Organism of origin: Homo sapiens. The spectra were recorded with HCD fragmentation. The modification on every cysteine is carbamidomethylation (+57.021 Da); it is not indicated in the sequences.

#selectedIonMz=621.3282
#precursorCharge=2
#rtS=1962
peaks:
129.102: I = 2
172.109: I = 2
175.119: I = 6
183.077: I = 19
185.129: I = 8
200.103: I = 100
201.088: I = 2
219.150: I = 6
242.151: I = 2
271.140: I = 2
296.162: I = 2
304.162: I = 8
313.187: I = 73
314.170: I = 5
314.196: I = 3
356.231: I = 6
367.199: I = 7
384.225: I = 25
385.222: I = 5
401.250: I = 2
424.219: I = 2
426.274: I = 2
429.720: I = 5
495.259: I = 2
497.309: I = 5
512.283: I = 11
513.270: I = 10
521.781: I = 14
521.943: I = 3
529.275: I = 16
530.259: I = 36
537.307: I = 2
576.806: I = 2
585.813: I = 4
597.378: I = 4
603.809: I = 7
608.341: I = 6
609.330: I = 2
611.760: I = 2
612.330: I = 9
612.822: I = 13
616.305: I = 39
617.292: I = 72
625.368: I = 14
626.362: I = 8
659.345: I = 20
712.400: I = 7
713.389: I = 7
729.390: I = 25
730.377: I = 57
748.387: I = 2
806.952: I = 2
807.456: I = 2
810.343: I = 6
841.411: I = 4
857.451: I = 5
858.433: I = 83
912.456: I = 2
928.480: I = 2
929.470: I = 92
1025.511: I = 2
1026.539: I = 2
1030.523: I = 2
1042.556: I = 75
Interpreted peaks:
mz,ion
175.119,y1
304.162,y2
530.259,y4
617.292,y5
730.377,y6
858.433,y7
429.720,y7^2
929.470,y8
1042.556,y9
521.781,y9^2
585.813,y10^2
200.103,b2
313.187,b3
384.225,b4
512.283,b5
625.368,b6
712.400,b7
841.411,y7-17
513.270,y9-17^2
576.806,y10-18^2
183.077,b2-17
296.162,b3-17
367.199,b4-17
495.259,b5-17
608.341,b6-17
172.109,a2
356.231,a4
612.330,parent-18^2
185.129,LA internal
242.151,QL internal
426.274,LAQL internal
Possible sequences:
#1 AQLAQLSPQ[+0.9840]ER: 98%
Elemental formula: C52H88N16O19
Calculated mass: 1240.6412 Da
Error: +0.5 ppm
Share of listed intensity explained: 78%
Organism: Homo sapiens
Measured neutral mass: 1240.642 Da
Order taken from the database: P8-Q9